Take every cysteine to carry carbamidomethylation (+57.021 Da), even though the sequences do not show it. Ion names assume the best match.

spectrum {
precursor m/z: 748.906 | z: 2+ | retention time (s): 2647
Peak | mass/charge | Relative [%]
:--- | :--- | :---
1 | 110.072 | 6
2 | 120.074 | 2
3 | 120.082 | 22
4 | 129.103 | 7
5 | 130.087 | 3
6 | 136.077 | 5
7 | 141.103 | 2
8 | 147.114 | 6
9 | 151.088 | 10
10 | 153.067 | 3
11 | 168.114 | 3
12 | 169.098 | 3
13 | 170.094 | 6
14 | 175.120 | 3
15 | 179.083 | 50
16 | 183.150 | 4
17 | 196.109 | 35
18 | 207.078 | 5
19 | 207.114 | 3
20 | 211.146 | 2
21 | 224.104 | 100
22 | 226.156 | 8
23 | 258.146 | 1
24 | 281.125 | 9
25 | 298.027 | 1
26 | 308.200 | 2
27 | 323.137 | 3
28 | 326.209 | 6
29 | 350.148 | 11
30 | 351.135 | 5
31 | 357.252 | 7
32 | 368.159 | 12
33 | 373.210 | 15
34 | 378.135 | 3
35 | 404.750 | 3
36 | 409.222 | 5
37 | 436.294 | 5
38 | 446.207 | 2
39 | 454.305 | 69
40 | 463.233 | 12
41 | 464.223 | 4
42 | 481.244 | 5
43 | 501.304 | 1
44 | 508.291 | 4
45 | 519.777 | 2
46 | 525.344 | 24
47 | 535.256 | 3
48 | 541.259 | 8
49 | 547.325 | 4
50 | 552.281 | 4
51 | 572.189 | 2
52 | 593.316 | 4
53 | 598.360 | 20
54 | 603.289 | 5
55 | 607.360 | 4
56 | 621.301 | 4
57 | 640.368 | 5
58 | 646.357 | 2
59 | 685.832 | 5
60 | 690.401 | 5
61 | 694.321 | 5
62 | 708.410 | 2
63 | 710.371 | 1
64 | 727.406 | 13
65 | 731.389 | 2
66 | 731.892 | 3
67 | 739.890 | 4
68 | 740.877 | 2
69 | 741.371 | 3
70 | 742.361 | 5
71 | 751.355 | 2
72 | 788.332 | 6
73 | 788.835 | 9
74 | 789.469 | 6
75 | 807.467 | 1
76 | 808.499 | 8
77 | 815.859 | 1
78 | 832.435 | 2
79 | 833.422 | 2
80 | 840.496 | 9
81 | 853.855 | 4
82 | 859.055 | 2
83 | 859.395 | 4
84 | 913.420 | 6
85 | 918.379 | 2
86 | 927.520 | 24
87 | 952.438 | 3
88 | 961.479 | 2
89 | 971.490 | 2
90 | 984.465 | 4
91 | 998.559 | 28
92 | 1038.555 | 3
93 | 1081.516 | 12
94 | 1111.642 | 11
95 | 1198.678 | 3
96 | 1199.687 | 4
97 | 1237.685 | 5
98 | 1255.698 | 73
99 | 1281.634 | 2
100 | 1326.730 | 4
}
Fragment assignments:
147.114 y1
357.252 y3
454.305 y4
525.344 y5
640.368 y6
727.406 y7
840.496 y8
927.520 y9
998.559 y10
1111.642 y11
1198.678 y12
1255.698 y13
1326.730 y14
129.103 y1-H2O
130.087 y1-NH3
436.294 y4-H2O
710.371 y7-NH3
547.325 y11-H2O++
1237.685 y13-H2O
224.104 b2-H2O
281.125 b3-H2O
368.159 b4-H2O
481.244 b5-H2O
552.281 b6-H2O
141.103 int. AP-CO
169.098 int. AP
183.150 int. PL-CO
211.146 int. PL
258.146 int. GSL
308.200 int. PPL
1199.687 y12 iso1
Sequence: (ac)-QAGSLASLSDAPPLK (confidence 99%)
Modifications: acetylation on the N-terminus
Chemical formula: C65H109N17O23
Calculated mass: 1495.7882 Da
Bond coverage: 13 of 14
From protein: Centrosomal protein 43 (CEP43, O95684)
Position in protein: 276-290
Species: Homo sapiens
Precursor neutral mass: 1495.797 Da

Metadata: Source species: Homo sapiens. Protein digestion was performed with trypsin. Ions fragmented via HCD.